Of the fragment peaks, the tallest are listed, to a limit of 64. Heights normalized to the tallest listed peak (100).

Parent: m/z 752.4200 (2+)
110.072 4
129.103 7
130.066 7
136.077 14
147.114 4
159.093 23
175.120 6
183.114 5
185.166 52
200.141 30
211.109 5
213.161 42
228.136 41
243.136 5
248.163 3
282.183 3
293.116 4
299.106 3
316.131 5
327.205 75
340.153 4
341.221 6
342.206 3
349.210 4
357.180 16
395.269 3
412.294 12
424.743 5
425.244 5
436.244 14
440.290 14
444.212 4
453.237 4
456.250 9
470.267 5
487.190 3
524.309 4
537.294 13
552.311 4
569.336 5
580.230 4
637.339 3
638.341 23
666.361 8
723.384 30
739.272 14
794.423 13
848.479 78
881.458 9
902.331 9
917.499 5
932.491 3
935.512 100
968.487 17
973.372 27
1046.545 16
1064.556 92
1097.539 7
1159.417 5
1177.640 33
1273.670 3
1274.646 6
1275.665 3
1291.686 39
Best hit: VLNLESPITTSTTK - 99%
PTMs: none
Calculated mass: 1502.8192 Da
Share of listed intensity explained: 74%
Protein: Tissue alpha-L-fucosidase (FUCA1, P04066)
Position in protein: 407-420
Organism: Homo sapiens
Peak assignments: 935.512: y9 | 1064.556: y10 | 848.479: y8 | 327.205: b3 | 185.166: a2 | 213.161: b2 | 228.136: internal LN | 1291.686: y12 | 1177.640: y11 | 200.141: internal LN-CO | 638.341: y6 | 357.180: internal NLE | 1046.545: y10-H2O | 436.244: y4 | 440.290: b4 | 537.294: y5 | 412.294: a4 | 129.103: y1-H2O | 341.221: internal LNL | 569.336: b5 | 243.136: internal LE | 917.499: y9-H2O | 470.267: internal LNLE | 424.743: y8²⁺ | 349.210: y3 | 147.114: y1 | 444.212: internal NLES | 552.311: b5-NH3 | 248.163: y2 | 1273.670: y12-H2O | 637.339: y12-H2O²⁺

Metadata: The sample was prepared from Homo sapiens. Fragmentation | HCD.